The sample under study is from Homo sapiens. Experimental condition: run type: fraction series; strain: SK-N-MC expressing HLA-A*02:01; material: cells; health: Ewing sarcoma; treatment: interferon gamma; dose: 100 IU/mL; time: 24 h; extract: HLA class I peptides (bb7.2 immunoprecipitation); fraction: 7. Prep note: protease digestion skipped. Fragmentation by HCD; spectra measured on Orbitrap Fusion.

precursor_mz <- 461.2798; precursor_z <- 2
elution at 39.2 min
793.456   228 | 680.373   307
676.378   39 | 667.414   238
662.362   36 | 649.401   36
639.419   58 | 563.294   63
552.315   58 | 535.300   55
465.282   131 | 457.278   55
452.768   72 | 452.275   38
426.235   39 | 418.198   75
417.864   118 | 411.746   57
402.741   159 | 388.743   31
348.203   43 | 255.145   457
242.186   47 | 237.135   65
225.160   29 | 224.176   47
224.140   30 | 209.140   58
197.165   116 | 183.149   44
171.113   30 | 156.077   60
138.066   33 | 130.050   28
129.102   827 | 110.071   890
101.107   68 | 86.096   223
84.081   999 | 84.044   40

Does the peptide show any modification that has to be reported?
Negative.

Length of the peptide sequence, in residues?
The peptide is 9 residues long.

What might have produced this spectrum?
1. KLGASPLHV, 99%

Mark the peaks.
imm K-17	84.081
imm L/I	86.096
a1	101.107
imm H	110.071
internal LG	171.113
b2-18	224.176
b2-17	225.160
y2-18	237.135
b2	242.186
y2	255.145
internal PLH	348.203
b8^2	402.741
p-18^2	452.275
p-17^2	452.768
b5	457.278
y4	465.282
y5	552.315
a7	639.419
b7-18	649.401
y7-18	662.362
b7	667.414
y7	680.373
y8	793.456

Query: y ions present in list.
y2, y4, y5, y7 and y8.

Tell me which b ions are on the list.
b2, b5, b7 and b8.

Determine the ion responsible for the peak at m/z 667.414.
The peak at m/z 667.414 is the ion b7, which here means the first 7 residues (KLGASPL), charge 1+.

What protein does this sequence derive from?
V-type proton ATPase subunit S1 (ATP6AP1, Q15904), residues 151 to 159.